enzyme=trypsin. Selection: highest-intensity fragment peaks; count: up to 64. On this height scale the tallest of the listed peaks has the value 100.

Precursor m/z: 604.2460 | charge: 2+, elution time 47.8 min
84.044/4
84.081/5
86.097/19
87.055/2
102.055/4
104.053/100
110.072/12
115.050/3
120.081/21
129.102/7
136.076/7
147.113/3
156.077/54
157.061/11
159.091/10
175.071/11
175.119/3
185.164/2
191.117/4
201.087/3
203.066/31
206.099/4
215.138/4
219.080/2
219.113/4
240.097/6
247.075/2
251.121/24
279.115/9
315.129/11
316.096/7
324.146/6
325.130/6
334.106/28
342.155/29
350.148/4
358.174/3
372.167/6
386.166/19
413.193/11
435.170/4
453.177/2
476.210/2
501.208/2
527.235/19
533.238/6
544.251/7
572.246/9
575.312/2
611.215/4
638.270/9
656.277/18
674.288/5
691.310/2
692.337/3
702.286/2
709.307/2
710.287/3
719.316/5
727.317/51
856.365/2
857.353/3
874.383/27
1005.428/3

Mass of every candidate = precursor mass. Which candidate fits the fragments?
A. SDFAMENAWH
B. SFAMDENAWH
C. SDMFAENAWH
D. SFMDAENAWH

Chosen: C (SDMFAENAWH).

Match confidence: 0.99
Ion assignments: immonium E-H2O at 84.044, immonium N at 87.055, immonium E at 102.055, immonium M at 104.053, immonium H at 110.072, immonium F at 120.081, y1 at 156.077, immonium W at 159.091, a2 at 175.071, internal FA-CO at 191.117, internal AE at 201.087, b2 at 203.066, internal DM-CO at 219.080, internal FA at 219.113, internal DM at 247.075, internal MF-CO at 251.121, internal MF at 279.115, internal AEN at 315.129, b3-H2O at 316.096, y2-H2O at 324.146, b3 at 334.106, y2 at 342.155, internal NAW at 372.167, internal AENA at 386.166, y3 at 413.193, internal ENAW at 501.208, y4 at 527.235, y5-H2O at 638.270, y5 at 656.277, y6-H2O at 709.307, y6-NH3 at 710.287, y6 at 727.317, y7-H2O at 856.365, y7-NH3 at 857.353, y7 at 874.383, y8 at 1005.428